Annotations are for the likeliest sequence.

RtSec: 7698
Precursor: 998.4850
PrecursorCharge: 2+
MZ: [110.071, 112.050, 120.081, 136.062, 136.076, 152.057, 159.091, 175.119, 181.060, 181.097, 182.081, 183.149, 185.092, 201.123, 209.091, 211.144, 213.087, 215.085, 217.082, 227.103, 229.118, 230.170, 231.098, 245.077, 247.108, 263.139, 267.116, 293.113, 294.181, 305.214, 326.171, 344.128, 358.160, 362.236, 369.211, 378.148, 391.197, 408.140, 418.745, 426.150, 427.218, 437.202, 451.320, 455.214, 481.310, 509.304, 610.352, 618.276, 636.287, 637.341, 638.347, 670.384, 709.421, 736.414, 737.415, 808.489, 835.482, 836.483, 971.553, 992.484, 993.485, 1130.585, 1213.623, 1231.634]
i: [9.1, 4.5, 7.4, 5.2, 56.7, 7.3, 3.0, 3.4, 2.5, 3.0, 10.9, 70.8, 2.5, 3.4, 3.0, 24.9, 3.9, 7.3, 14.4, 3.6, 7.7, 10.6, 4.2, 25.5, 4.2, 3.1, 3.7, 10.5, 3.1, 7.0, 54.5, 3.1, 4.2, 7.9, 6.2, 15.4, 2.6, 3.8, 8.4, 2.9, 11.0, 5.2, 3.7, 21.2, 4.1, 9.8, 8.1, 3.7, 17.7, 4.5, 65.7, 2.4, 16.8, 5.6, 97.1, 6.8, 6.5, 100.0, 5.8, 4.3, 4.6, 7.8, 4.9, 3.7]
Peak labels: 120.08 (immonium F) | 136.08 (immonium Y) | 182.08 (y1) | 183.15 (internal PI-CO) | 201.12 (internal EV-CO) | 209.09 (internal EP-H2O) | 211.14 (internal PI) | 213.09 (internal TE-H2O) | 217.08 (internal DE-CO) | 227.10 (internal EP) | 229.12 (internal EV) | 231.10 (internal TE) | 245.08 (internal DE) | 263.14 (internal VY) | 293.11 (y2-H2O) | 305.21 (tag ion) | 326.17 (internal PID) | 358.16 (internal IDE) | 362.24 (b1) | 408.14 (y3-H2O) | 426.15 (y3) | 455.21 (internal EPID) | 481.31 (a2) | 509.30 (b2) | 610.35 (a3) | 618.28 (y5-H2O) | 636.29 (y5) | 638.35 (b3) | 709.42 (a4) | 737.42 (b4) | 808.49 (a5) | 836.48 (b5) | 1130.59 (b7) | 1213.62 (b8-H2O) | 1231.63 (b8)
Suggested sequence: [TMTpro]-GFEVVYMTEPIDEY
Confidence in the match: almost certain, 99%
Modifications: a TMTpro tag on the N-terminus | Chemical formula: C86[13C]7H135N15[15N]2O29S | Calculated monoisotopic mass: 1994.9508 Da | Precursor neutral mass: 1994.955 Da | Termini: one end was not made by the enzyme | Stretches of unproven order: Y6-M7, P10-I11, D12-E13

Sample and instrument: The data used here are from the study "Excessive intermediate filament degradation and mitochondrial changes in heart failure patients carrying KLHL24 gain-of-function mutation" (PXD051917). Source organism: Homo sapiens. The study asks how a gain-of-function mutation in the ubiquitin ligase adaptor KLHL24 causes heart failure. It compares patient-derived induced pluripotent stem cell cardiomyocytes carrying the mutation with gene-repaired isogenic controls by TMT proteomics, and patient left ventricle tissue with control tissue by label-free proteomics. Proteolysis: trypsin. Precursors were fragmented using HCD; instrument: Orbitrap Exploris 480.